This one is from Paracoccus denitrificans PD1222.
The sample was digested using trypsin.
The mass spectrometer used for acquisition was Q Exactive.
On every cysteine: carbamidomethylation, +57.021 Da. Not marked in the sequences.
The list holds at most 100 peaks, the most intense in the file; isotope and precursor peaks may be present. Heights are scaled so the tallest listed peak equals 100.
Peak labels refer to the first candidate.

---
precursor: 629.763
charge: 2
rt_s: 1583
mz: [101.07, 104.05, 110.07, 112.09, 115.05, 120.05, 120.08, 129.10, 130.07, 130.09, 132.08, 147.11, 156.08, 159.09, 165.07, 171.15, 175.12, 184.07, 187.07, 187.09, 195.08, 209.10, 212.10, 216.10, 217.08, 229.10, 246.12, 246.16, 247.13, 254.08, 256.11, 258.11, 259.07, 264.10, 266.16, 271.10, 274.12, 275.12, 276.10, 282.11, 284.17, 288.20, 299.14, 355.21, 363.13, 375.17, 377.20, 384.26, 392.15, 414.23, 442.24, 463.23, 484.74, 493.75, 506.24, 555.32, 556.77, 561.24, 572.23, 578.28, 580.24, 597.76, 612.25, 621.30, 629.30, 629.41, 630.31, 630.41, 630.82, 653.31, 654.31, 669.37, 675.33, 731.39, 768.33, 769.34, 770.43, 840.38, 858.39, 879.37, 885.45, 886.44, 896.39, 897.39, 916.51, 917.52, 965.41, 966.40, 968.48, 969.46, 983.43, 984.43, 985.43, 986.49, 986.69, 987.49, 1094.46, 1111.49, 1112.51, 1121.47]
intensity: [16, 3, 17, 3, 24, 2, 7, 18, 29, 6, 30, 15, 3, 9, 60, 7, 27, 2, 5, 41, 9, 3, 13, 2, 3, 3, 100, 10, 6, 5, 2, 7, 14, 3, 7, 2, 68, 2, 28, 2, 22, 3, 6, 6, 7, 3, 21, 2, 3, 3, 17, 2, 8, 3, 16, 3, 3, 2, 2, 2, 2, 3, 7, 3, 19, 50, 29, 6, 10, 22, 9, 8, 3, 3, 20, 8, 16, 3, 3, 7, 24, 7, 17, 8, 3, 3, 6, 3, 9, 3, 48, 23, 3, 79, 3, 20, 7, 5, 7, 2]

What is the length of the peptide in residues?
10 residues.

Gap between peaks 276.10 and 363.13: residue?
The observed gap, 87.03, agrees with the residue mass of serine (S), 87.03.

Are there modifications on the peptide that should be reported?
Yes, specifically oxidation on M1.

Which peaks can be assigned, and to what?
175.12 -> y1 +R, 246.16 -> y2 +A, 377.20 -> y3 +M, 506.24 -> y4 +E, 653.31 -> y5 +F, 768.33 -> y6 +D, 896.39 -> y7 +Q, 983.43 -> y8 +S, 1111.49 -> y9 +Q, 276.10 -> b2 +M(ox)Q, 363.13 -> b3 +S, 879.37 -> y7-NH3, 965.41 -> y8-H2O, 966.40 -> y8-NH3, 1094.46 -> y9-NH3, 212.10 -> b2-CH4SO, 259.07 -> b2-NH3, 299.14 -> b3-CH4SO, 120.05 -> a1, 597.76 -> prec-CH4SO 2+, 392.15 -> int. DFE, 101.07 -> Imm-Q, 104.05 -> Imm-M, 112.09 -> Imm-R-NH3, 120.08 -> Imm-F, 654.31 -> y5 M+1, 769.34 -> y6 M+1, 897.39 -> y7 M+1, 984.43 -> y8 M+1, 985.43 -> y8 M+2

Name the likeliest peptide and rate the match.
- M(ox)QSQDFEMAR, almost certain
Likely co-fragmented peptide: SWTDTNLSAHK (2+, m/z 630.30): 147.11 -> y1, 274.12 -> b2, 284.17 -> y2, 355.21 -> y3, 375.17 -> b3, 442.24 -> y4, 555.32 -> y5, 669.37 -> y6, 885.45 -> y8, 986.49 -> y9